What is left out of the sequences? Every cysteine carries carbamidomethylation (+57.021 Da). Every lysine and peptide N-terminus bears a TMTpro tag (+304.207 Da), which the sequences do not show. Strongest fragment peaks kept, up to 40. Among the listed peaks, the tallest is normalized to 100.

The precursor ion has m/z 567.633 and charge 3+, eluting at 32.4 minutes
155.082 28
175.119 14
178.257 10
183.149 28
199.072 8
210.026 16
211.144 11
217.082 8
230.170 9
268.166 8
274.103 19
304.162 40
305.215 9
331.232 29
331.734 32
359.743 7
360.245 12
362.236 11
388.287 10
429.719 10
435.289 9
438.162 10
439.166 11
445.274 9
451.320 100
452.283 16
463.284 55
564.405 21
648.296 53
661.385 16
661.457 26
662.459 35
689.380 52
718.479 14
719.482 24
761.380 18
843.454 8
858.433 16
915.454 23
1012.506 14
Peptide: GTPEPGPLGATDER
Match confidence: firm
Calculated monoisotopic mass: 1699.8702 Da | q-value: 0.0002 | Observed mass: 1699.877 Da
Fragment assignments:
175.119: y1+
268.166: internal GPL
304.162: y2+
305.215: whole tag
362.236: b1+
429.719: y8++
435.289: a2+
445.274: b2-H2O+
463.284: b2+
648.296: y6+
661.385: a4+
689.380: b4+
761.380: y7+
843.454: b6+
858.433: y8+
915.454: y9+
1012.506: y10+

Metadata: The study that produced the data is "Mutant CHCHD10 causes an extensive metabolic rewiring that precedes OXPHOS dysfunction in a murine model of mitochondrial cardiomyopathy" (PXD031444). The analysed material came from Mus musculus. Recorded for this sample: material: heart. enzyme=trypsin. Fragmentation by HCD; spectra measured on Orbitrap Fusion Lumos.